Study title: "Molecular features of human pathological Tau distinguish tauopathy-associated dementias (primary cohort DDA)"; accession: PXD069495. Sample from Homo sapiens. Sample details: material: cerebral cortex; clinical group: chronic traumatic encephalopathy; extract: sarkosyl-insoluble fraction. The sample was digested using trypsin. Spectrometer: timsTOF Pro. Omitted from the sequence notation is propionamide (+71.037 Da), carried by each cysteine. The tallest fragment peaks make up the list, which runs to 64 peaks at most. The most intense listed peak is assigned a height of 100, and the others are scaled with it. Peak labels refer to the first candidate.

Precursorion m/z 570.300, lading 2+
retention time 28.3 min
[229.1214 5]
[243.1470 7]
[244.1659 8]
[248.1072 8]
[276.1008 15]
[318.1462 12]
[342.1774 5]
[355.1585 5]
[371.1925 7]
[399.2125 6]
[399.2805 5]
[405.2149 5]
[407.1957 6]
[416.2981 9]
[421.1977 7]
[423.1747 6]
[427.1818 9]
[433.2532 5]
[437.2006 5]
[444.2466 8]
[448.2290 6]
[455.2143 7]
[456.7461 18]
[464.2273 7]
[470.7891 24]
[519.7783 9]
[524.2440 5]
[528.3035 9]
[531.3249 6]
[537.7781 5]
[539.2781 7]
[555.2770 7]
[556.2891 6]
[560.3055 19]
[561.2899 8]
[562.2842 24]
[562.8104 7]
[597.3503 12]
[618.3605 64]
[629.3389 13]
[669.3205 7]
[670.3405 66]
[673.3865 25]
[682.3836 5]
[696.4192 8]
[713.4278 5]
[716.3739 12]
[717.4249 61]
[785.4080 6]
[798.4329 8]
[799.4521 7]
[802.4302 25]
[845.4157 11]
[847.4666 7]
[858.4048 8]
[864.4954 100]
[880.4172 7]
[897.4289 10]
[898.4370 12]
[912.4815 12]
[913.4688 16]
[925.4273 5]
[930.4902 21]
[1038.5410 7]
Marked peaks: 416.30: y3 +LKR | 531.32: y4 +D | 618.36: y5 +S | 717.42: y6 +V | 864.50: y7 +F | 1038.54: y8 +C | 519.78: y8++ | 276.10: b2 +TC | 423.17: b3 +F | 847.47: y7-NH3 | 248.11: a2 | 561.29: parent-H2O++ | 444.25: int(SDLK)
Proposed peptide: TCFVSDLKR (99%)
Modified residues: only the fixed ones | Elemental formula: C49H82N14O15S | Calculated monoisotopic mass: 1138.5805 Da | Share of listed intensity explained: 36% | Bond coverage: 6 of 8 | Protein match: Actin-related protein 10 (ACTR10, Q9NZ32) | Position in protein: 214-222